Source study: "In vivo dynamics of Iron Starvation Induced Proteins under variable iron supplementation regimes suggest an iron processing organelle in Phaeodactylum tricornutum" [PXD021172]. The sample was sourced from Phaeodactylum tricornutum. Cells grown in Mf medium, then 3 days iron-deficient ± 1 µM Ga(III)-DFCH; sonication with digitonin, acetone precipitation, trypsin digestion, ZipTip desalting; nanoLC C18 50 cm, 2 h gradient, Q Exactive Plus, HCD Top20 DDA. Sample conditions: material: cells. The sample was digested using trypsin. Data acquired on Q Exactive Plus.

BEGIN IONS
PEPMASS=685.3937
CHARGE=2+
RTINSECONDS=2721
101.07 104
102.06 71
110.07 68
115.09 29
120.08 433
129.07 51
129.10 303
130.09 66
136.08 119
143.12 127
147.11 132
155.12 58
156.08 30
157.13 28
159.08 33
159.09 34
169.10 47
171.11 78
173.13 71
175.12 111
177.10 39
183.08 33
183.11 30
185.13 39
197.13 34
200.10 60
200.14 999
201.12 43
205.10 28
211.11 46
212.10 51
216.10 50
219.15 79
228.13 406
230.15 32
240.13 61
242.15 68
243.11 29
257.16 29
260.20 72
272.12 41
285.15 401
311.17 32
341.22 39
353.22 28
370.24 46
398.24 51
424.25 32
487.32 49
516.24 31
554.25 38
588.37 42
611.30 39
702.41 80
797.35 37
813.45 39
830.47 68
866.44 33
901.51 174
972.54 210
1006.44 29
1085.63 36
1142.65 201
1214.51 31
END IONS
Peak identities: 147.11 -> y(1) +K, 260.20 -> y(2) +L, 487.32 -> y(4) +NL, 588.37 -> y(5) +T, 702.41 -> y(6) +N, 830.47 -> y(7) +Q, 901.51 -> y(8) +A, 972.54 -> y(9) +A, 1085.63 -> y(10) +L, 1142.65 -> y(11) +G, 228.13 -> b(2) +[Carbamidomethyl]-GL, 285.15 -> b(3) +G, 398.24 -> b(4) +L, 129.10 -> y(1)-H2O, 130.09 -> y(1)-NH3, 813.45 -> y(7)-NH3, 866.44 -> b(9)-NH3, 200.14 -> a(2), 257.16 -> a(3), 370.24 -> a(4), 143.12 -> LG-CO internal, 157.13 -> LA-CO internal, 171.11 -> LG internal, 185.13 -> LA internal, 200.10 -> AQ internal, 216.10 -> NT internal, 242.15 -> GLA internal, 243.11 -> QN internal, 341.22 -> NLL internal, 101.07 -> imm(Q)
Top hit: [Carbamidomethyl]-GLGLAAQNTNLLK 65%; else something else 35%